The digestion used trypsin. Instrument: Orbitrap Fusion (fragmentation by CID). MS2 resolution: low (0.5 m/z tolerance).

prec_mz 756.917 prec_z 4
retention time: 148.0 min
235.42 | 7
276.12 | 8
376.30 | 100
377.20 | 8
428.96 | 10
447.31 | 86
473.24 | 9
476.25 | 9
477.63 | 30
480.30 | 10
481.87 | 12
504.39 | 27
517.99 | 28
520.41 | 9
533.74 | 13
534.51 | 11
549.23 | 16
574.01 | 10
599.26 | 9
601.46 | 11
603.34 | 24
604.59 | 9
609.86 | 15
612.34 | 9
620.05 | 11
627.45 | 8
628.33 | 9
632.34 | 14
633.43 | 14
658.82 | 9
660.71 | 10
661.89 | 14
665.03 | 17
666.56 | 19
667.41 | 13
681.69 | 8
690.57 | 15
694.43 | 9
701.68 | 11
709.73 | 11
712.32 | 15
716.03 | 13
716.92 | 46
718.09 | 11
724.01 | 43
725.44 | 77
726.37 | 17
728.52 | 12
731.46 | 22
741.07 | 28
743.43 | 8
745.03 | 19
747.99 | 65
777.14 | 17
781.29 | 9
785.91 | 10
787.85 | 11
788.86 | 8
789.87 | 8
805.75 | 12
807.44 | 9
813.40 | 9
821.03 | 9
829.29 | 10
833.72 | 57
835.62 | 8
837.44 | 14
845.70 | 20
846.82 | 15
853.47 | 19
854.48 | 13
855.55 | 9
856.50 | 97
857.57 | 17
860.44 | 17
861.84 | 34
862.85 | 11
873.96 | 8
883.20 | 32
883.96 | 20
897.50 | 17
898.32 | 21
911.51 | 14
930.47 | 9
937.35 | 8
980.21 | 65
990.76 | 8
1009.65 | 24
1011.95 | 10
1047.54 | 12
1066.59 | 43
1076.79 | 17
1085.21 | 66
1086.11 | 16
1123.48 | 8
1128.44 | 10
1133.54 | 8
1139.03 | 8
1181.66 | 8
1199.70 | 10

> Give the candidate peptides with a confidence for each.
[+229.1629]-LDPGLMPLPDTAAGLEWSSLVNAAK[+229.1629] (prob. 0.99)

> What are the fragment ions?
376.30 y1, 856.50 b6, 447.31 y2, 725.44 b5, 1085.21 y19^2, 980.21 y17^2, 716.92 b12-H2O^2, 1066.59 b8, 724.01 y11^2, 731.46 y5, 857.57 b6 M+1, 726.37 b5 M+1, 632.34 y4, 1047.54 b18^2, 787.85 y13^2, 612.34 b4, 789.87 b14^2, 873.96 y15^2, 377.20 y1 M+1